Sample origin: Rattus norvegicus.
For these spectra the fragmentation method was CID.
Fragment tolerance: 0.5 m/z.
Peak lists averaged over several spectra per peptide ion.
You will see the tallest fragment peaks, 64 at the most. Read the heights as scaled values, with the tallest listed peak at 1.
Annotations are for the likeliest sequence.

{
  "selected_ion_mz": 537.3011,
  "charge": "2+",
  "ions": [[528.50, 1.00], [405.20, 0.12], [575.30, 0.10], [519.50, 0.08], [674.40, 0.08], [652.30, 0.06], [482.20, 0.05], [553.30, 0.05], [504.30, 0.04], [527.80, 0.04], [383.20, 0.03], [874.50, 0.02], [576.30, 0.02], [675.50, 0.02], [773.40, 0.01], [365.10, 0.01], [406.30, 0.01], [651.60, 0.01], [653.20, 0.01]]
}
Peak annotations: 405.20 = y5; 504.30 = y6 +V; 575.30 = y7 +A; 674.40 = y8 +V; 874.50 = y10 +TV; 383.20 = b4-NH3; 482.20 = b5-NH3; 553.30 = b6-NH3; 652.30 = b7-NH3; 528.50 = prec-H2O++; 406.30 = y5 isotope; 576.30 = y7 isotope; 653.20 = b7-NH3 isotope; 675.50 = y8 isotope
Rank 1: QATVVAVGSGGK
Posterior probability: 0.99
PTMs: none; Chemical formula: C45H80N14O16; Monoisotopic mass: 1072.5877 Da; Matched intensity: 91%; Bond coverage: 5 of 11; Species: Rattus norvegicus; Order not shown by the fragments: Q1-A2, T3-V4, G8-K12